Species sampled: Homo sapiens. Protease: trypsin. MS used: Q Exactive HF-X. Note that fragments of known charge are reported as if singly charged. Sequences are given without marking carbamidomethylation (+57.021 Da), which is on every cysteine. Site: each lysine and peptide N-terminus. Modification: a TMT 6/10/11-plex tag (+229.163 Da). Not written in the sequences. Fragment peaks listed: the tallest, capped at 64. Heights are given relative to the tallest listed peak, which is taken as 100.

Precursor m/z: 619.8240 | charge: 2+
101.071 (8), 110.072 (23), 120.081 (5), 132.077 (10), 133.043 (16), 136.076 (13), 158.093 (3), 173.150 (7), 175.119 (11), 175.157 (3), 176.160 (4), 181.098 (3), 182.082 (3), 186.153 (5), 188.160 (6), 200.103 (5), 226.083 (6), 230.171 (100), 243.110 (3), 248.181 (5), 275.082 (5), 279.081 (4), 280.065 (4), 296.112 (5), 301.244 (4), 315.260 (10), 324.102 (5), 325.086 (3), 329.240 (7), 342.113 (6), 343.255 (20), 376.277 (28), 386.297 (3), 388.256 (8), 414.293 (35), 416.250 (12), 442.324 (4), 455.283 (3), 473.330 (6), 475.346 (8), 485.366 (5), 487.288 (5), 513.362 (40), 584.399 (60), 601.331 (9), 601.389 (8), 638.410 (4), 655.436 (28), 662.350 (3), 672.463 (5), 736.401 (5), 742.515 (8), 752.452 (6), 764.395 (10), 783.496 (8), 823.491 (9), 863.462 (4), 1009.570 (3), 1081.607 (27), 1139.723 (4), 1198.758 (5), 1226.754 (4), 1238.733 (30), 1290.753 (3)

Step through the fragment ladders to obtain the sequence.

In neutral form, the 2+ precursor at m/z 619.8240 has a mass of 1237.633 Da.

b ladder from the N-terminus, baseline proton = 1.007:
b1 343.255: +342.248 = L/I with the terminal +229.16
b2 414.293: +71.038 = A
b3 513.362: +99.069 = V
b4 584.399: +71.037 = A
b5 655.436: +71.037 = A
b6 783.496: +128.060 = Q
Remaining mass between the last b ion and MH+ - H2O: 437.13 = an open gap

So far the sequence reads LAVAAQ[437.13], with masses in place of the unread parts. Mass does not tell L from I, so L stands for either.

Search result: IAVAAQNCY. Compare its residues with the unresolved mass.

437.13 Da is NC[Carbamidomethyl]Y, whose residues add up to 437.137.
Whole peptide: calculated 1237.633 Da, measured 1237.633.

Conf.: high
What each peak is:
- 101.071: imm(Q)
- 133.043: imm(C(cam))
- 136.076: imm(Y)
- 182.082: y1
- 230.171: cleaved tag
- 315.260: a1
- 324.102: y2-H2O
- 342.113: y2
- 343.255: b1
- 386.297: a2
- 414.293: b2
- 485.366: a3
- 513.362: b3
- 584.399: b4
- 655.436: b5
- 783.496: b6